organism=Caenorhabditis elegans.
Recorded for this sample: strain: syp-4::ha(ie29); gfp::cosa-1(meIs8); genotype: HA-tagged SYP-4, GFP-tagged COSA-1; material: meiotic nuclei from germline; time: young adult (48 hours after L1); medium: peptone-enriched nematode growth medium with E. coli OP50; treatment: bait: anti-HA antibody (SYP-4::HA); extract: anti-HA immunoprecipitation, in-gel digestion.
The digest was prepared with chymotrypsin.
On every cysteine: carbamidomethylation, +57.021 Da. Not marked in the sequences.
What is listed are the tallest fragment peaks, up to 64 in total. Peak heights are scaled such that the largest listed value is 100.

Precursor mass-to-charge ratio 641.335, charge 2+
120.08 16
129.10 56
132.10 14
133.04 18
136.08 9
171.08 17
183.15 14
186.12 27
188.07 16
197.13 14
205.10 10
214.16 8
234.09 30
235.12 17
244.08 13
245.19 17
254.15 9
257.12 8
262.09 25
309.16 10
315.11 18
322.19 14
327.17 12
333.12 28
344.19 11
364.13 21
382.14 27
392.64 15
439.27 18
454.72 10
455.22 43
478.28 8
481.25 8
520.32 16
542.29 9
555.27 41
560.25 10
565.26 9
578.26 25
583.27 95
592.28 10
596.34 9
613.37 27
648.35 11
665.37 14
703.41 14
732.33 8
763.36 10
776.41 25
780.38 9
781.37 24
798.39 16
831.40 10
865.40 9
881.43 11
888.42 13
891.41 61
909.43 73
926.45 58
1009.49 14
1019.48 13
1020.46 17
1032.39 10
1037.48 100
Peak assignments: y1 = 132.10; y2 = 245.19; b2 = 262.09; b3 = 333.12; b5 = 583.27; b7 = 781.37; b8 = 909.43; b8 2+ = 455.22; b9 = 1037.48; b2-H2O = 244.08; b3-H2O = 315.11; b5-H2O = 565.26; b7-H2O = 763.36; b8-H2O = 891.41; b9-H2O = 1019.48; b9-NH3 = 1020.46; a1 = 133.04; a2 = 234.09; a5 = 555.27; a8 = 881.43; a9 = 1009.49; int HP = 235.12; int QQ = 257.12; int PTQ-H2O = 309.16; int ALH = 322.19; int PTQ = 327.17
Top candidate: CTALHPTQQIL
How sure: 99%
Next best: -
Elemental formula: C55H92N16O17S; Share of listed intensity explained: 54%; Bond coverage: 7 of 10; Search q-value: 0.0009; Organism: Caenorhabditis elegans; Neutral mass: 1280.655 Da; Termini: one end was not made by the enzyme; Residues whose order the peaks leave open: C1-T2, L4-H5, P6-T7